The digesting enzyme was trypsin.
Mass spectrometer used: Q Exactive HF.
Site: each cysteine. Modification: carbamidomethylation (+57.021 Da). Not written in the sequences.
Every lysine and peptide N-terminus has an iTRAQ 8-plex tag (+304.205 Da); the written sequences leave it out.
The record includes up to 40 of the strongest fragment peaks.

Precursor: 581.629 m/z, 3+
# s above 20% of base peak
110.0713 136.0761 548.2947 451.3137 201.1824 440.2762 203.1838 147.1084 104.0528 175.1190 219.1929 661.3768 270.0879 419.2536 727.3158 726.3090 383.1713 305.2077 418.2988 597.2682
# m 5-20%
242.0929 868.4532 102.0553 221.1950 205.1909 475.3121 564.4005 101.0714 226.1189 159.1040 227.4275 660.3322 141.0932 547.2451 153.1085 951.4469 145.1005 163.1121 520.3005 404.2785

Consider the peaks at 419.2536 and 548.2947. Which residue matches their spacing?
Observed difference: 129.0411. Matching residue: glutamate (E). Residue mass: 129.0426.

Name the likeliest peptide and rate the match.
1) NELMYQLEQDR (firm)

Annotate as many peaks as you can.
101.0714 -> Q immonium, 102.0553 -> E immonium, 104.0528 -> M immonium, 136.0761 -> Y immonium, 175.1190 -> y1, 419.2536 -> b1, 520.3005 -> a2, 547.2451 -> y4, 548.2947 -> b2, 660.3322 -> y5, 661.3768 -> b3, 951.4469 -> y7

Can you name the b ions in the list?
b1, b2 and b3.